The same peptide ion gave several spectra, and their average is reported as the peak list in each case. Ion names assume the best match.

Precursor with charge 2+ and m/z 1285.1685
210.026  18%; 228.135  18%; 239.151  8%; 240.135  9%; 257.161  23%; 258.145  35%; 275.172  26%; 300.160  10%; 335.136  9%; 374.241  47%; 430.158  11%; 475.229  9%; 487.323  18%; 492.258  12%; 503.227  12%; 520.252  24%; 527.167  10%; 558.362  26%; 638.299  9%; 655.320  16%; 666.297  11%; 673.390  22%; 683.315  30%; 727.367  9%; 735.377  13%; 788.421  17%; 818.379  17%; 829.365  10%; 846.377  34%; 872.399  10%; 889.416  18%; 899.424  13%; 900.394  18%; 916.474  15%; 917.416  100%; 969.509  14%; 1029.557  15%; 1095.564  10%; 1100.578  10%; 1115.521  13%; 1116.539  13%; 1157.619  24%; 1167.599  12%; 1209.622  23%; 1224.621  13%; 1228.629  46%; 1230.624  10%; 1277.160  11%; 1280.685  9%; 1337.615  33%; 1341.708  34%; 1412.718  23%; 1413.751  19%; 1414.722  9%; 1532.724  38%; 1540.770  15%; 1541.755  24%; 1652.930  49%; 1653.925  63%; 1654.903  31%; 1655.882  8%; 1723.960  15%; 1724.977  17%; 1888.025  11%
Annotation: 275.172 is y2, 374.241 is y3, 487.323 is y4, 558.362 is y5, 673.390 is y6, 788.421 is y7, 916.474 is y8, 1029.557 is y9, 1100.578 is y10, 1157.619 is y11, 1652.930 is y16, 1723.960 is y17, 520.252 is b5, 683.315 is b6, 846.377 is b7, 917.416 is b8, 1115.521 is b10, 1341.708 is b12, 1412.718 is b13, 735.377 is b14^2, 1540.770 is b15, 257.161 is y2-18, 258.145 is y2-17, 503.227 is b5-17, 666.297 is b6-17, 829.365 is b7-17, 900.394 is b8-17, 492.258 is a5, 655.320 is a6, 818.379 is a7, 889.416 is a8, 228.135 is int VQ, 300.160 is int DAI, 335.136 is int NGY, 430.158 is int QDDA, 1116.539 is b10 isotope, 1541.755 is b15 isotope, 1653.925 is y16 isotope, 1654.903 is y16 2nd isotope, 1655.882 is y16 3rd isotope, 1724.977 is y17 isotope
Ranking:
1. KGNGYYYAPTLLAGALQDDAIVQK (confidence 0.99)
Modifications: none; From protein: Gamma-aminobutyraldehyde dehydrogenase (patD, P77674); Protein positions: 354-377; Protein's organism: Escherichia coli

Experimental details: Sampled organism(s): Escherichia coli. Spectra were acquired by HCD fragmentation.